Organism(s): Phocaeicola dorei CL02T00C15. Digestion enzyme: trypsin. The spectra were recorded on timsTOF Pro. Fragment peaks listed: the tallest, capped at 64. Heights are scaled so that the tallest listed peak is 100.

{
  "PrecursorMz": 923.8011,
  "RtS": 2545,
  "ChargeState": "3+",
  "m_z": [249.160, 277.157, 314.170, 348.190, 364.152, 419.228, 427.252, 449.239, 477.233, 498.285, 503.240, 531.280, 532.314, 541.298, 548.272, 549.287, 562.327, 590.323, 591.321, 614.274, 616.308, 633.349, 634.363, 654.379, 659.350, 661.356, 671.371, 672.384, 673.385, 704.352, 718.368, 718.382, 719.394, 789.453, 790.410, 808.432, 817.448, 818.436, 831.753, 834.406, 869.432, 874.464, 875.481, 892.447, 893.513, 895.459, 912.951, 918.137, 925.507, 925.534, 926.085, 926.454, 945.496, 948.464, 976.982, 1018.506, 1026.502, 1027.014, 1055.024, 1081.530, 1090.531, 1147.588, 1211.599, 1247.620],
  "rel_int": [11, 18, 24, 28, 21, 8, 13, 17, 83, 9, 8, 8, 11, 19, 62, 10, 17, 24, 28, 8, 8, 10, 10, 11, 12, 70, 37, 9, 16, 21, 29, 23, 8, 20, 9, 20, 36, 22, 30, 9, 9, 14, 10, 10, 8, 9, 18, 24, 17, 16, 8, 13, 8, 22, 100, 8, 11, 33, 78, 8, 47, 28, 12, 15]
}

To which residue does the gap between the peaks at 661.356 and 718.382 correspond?
The gap is 57.026, which matches glycine (G), residue mass 57.021.

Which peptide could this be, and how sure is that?
IYAELAGVGASADAYHLTASHPEGLGAK
Confidence in the match: 0.99

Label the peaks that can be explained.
{"249.160": "a2", "277.157": "b2", "314.170": "int AEL", "348.190": "b3", "364.152": "int YAE", "449.239": "a4", "477.233": "b4", "562.327": "a5", "590.323": "b5", "659.350": "y13 2+", "661.356": "b6", "671.371": "y7", "718.382": "b7", "789.453": "a8", "790.410": "y8-H2O", "808.432": "y8", "817.448": "b8", "831.753": "y26 3+", "869.432": "y17 2+", "874.464": "b9", "895.459": "y9", "912.951": "y18 2+", "918.137": "precursor-NH3 3+", "945.496": "b10", "948.464": "y19 2+", "976.982": "y20 2+", "1026.502": "y21 2+", "1055.024": "y22 2+", "1081.530": "y23-H2O 2+", "1090.531": "y23 2+", "1211.599": "y25 2+"}